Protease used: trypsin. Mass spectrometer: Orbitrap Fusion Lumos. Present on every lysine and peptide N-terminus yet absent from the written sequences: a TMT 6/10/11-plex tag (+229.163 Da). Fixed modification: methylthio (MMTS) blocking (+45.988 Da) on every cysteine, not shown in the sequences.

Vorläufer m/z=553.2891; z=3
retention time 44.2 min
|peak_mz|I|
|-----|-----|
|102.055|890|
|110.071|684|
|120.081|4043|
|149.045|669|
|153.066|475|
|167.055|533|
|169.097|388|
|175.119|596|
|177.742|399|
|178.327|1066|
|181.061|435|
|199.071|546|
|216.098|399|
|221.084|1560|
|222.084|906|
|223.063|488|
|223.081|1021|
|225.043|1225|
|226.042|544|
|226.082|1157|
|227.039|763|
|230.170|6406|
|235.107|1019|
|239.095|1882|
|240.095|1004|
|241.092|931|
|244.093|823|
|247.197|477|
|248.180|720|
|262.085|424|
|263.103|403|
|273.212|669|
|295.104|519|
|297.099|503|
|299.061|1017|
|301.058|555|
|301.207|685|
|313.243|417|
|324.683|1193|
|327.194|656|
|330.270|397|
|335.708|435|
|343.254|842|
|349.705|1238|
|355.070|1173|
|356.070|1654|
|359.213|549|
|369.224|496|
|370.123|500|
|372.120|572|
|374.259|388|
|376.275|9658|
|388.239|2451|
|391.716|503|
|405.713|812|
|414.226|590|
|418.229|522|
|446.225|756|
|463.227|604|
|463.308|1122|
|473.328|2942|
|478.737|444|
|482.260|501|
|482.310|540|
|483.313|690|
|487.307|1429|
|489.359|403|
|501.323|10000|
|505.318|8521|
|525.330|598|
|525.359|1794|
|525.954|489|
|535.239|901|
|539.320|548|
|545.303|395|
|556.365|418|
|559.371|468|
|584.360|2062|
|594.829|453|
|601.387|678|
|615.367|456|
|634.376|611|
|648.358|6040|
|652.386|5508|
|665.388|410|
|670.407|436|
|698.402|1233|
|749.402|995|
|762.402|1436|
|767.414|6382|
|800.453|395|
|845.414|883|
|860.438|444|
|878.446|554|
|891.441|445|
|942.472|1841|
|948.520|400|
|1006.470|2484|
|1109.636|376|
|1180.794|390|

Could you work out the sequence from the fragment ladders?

Precursor record: m/z 553.2891 | charge 3+ | neutral mass 1656.845 Da.

From the C-terminus, the y series, with water plus one proton (19.018) as its origin:
y1 376.275: +357.257 = K(+229.16)
y2 505.318: +129.043 = E
y3 652.386: +147.068 = F
y4 767.414: +115.028 = D
Last y -> MH+ (whole peptide): 890.44 = a gap that this step does not resolve

b ions: N-terminus first, starting mass one proton (1.007):
b1 301.207: +300.200 = A with the terminal +229.16
b2 388.239: +87.032 = S
b3 501.323: +113.084 = L/I
b4 648.358: +147.035 = M(+15.99)
b5 762.402: +114.044 = N
b6 891.441: +129.039 = E
b7 1006.470: +115.029 = D
MH+ minus water minus the last b ion: 633.37 = a gap that this step does not resolve

Peptide: ASLM[Oxidation]NEDFEK | calculated mass: 1656.843 Da. Note that the steps do not separate L from I.

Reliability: 0.99
Fragment assignments: {"102.06": "immonium E", "120.08": "immonium F", "216.10": "internal NE-CO", "226.08": "internal NE-H2O", "230.17": "tag ion", "235.11": "internal DF-CO", "244.09": "internal NE", "262.09": "internal M[Oxidation]N", "263.10": "internal DF", "273.21": "a1", "301.21": "b1", "376.28": "y1", "388.24": "b2", "473.33": "a3", "483.31": "b3-H2O", "487.31": "y2-H2O", "501.32": "b3", "505.32": "y2", "584.36": "b4-CH4SO", "634.38": "y3-H2O", "648.36": "b4", "652.39": "y3", "698.40": "b5-CH4SO", "749.40": "y4-H2O", "762.40": "b5", "767.41": "y4", "878.45": "y5-H2O", "891.44": "b6", "942.47": "b7-CH4SO", "1006.47": "b7"}